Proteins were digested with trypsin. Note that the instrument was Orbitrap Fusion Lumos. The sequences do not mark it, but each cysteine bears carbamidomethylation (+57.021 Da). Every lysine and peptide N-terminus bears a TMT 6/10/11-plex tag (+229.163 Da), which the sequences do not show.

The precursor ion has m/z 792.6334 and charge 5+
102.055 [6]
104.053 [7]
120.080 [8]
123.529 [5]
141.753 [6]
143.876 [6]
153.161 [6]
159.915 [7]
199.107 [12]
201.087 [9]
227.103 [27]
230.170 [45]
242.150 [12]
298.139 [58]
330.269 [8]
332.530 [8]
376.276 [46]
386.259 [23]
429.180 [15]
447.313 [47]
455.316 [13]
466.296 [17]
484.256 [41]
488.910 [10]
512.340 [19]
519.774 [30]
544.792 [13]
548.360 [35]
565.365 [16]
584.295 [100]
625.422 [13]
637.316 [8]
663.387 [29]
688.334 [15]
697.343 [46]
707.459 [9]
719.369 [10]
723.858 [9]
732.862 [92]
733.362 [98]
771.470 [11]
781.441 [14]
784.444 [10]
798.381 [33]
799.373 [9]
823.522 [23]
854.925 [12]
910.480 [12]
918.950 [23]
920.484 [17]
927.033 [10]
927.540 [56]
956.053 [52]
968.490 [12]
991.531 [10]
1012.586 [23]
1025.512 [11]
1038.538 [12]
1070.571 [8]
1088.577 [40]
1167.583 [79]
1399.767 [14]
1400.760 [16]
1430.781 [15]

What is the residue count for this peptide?
Number of residues: 32.

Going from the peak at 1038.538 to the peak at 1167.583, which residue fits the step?
The two peaks differ by 129.045; this matches glutamate (E), residue mass 129.043.

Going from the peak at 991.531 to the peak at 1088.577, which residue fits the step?
The two peaks differ by 97.046; this matches proline (P), residue mass 97.053.

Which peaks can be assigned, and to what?
102.055 = imm E | 104.053 = imm M | 199.107 = int(PT) | 201.087 = int(AE) | 227.103 = int(EP) | 230.170 = tag ion | 242.150 = int(LQ) | 298.139 = int(AEP) | 376.276 = y1 | 429.180 = int(PEAM) | 447.313 = y2 | 455.316 = int(PK) | 466.296 = b2 | 484.256 = b7^2+ | 512.340 = int(GPK) | 519.774 = b8^2+ | 544.792 = y9^2+ | 548.360 = y3 | 565.365 = b3 | 584.295 = b9^2+ | 625.422 = int(LGPK) | 663.387 = y4 | 688.334 = b11-H2O^2+ | 697.343 = b11^2+ | 723.858 = b12-H2O^2+ | 732.862 = b12^2+ | 733.362 = b12^2+ isotope | 781.441 = b5 | 798.381 = b13^2+ | 854.925 = b14^2+ | 910.480 = b6 | 918.950 = b15^2+ | 920.484 = y7 | 927.540 = y14^2+ | 956.053 = y15^2+ | 968.490 = b16^2+ | 991.531 = y8 | 1012.586 = y16^2+ | 1038.538 = b8 | 1070.571 = y9-H2O | 1088.577 = y9 | 1167.583 = b9 | 1399.767 = y12 | 1400.760 = y12 isotope

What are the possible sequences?
VHVSEEGAEPEAMLQVLGPKPTLPAGAEDTAK
Probability: 0.99

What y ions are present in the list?
y1, y2, y3, y4, y7, y8, y9, y12, y14, y15 and y16.

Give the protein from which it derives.
Gelsolin (GSN, A0ABI7X3H6), residues 267 to 298.

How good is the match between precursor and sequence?
We calculate m/z 792.6339, so the error is -0.6 ppm.

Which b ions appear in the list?
b2, b3, b5, b6, b7, b8, b9, b11, b12, b13, b14, b15 and b16.